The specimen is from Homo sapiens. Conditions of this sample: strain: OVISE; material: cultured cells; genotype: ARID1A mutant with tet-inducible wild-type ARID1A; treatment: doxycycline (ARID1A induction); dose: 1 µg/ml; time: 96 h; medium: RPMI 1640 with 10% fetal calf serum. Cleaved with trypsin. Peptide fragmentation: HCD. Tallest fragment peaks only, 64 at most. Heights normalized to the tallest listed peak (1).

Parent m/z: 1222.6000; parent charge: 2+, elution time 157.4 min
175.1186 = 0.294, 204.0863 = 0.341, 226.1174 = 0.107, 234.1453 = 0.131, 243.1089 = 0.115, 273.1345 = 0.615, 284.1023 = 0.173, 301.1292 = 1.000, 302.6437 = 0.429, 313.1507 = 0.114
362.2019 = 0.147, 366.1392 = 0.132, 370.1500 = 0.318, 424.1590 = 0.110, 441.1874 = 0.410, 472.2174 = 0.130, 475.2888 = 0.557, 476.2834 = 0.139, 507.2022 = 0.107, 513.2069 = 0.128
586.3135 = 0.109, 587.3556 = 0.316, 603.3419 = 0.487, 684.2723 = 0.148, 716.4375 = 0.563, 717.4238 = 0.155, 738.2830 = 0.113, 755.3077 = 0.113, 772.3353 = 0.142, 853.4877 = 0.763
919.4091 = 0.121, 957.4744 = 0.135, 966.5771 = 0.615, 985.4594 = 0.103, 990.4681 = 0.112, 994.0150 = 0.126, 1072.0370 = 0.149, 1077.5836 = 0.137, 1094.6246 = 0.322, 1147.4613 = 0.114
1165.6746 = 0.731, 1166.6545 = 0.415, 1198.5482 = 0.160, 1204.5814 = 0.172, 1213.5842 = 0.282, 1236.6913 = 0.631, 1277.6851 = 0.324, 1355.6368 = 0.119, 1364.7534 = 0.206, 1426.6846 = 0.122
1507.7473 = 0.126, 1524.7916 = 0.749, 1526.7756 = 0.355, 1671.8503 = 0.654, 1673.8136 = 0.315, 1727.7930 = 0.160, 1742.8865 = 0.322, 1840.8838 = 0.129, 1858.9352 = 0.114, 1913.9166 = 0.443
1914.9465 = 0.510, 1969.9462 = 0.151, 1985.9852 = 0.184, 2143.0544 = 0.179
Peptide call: NWSAAGNAFC(+57.02)QAAQLHLQLQSK at M+1 (confidence 0.90)
Modifications: carbamidomethylation on C10
Chemical formula: C106H163N33O32S
Share of listed intensity explained: 65%
Protein match: Alpha-soluble NSF attachment protein (NAPA, P54920)
Organism: Homo sapiens
Neutral mass: 2443.185 Da (M+1 peak)
Identified fragments: 234.1453: y2, 362.2019: y3, 475.2888: y4, 603.3419: y5, 716.4375: y6, 853.4877: y7, 966.5771: y8, 1094.6246: y9, 1165.6746: y10, 1236.6913: y11, 1364.7534: y12, 1524.7916: y13, 1671.8503: y14, 1742.8865: y15, 957.4744: y17(2+), 2143.0544: y20, 1072.0370: y20(2+), 301.1292: b2, 772.3353: b8, 919.4091: b9, 1727.7930: b16, 1840.8838: b17, 586.3135: y5-NH3, 1077.5836: y9-NH3, 1507.7473: y13-NH3, 284.1023: b2-NH3, 370.1500: b3-H2O, 441.1874: b4-H2O, 513.2069: b5-NH3, 684.2723: b7-NH3, 755.3077: b8-NH3, 273.1345: a2, 1213.5842: p-NH3(2+), 243.1089: internal AGN, 507.2022: internal AFC(+57.02)Q